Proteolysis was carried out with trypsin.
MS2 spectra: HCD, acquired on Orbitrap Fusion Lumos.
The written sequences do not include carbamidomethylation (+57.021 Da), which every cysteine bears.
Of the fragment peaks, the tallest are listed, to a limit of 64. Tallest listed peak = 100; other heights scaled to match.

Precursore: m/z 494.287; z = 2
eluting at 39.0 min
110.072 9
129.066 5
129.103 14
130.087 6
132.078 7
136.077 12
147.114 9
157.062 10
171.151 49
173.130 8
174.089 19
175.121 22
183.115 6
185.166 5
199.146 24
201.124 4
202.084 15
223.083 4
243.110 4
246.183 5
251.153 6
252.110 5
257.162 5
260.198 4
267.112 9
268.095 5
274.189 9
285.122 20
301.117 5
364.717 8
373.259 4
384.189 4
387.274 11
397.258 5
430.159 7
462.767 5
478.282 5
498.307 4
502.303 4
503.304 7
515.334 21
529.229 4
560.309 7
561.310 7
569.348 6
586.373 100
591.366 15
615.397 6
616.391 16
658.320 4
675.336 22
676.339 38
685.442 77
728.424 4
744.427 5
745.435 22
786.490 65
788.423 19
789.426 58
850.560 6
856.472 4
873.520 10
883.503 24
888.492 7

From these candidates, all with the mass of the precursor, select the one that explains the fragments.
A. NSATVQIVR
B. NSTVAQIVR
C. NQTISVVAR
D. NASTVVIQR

(B)
Number of matched b and y ions: 7 for A, 9 for B, 3 for C and 3 for D.

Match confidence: 0.99
Annotated peaks:
y5	586.373
y6	685.442
y7	786.490
y1	175.121
y4	515.334
b3-H2O	285.122
a2	174.089
b2	202.084
y3	387.274
y8	873.520
y2	274.189
internal TV-CO	173.130
y5-NH3	569.348
internal TV-H2O	183.115
y2-NH3	257.162
b4-H2O	384.189
y4-NH3	498.307
internal TV	201.124
Looks chimeric with: HNLLLHLK (2+), giving y1 147.114, b2 252.110, y2 260.198, y3 397.258, b4 478.282, b5 591.366, b6 728.424, y7 850.560